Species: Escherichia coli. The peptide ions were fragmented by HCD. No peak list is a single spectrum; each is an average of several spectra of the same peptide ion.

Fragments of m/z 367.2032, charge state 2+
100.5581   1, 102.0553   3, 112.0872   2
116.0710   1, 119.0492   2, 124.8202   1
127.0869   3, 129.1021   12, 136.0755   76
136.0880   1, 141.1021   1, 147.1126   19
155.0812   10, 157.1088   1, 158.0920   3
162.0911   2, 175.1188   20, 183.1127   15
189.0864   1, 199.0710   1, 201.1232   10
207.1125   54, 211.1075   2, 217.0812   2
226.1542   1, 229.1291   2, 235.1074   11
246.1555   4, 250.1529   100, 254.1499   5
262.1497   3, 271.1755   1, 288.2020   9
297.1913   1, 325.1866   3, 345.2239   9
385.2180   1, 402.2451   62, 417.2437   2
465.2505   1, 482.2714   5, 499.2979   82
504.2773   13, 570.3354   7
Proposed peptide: YAPGVAR
Confidence in the match: 70%
Other contenders: YAPGGLR (20%)
Fragment annotation for the leading candidate: y5^2 at 250.15, y5 at 499.30, Imm-Y at 136.08, y4 at 402.25, a2 at 207.11, y1 at 175.12, b2 at 235.11, int(PG) at 155.08, y3 at 345.22, y6 at 570.34, y5-17 at 482.27, int(PGV) at 254.15, y2 at 246.16, y1-17 at 158.09, int(PG-28) at 127.09, int(APGV) at 325.19, y2-17 at 229.13, Imm-R-17 at 112.09, y4-17 at 385.22, y1-18 at 157.11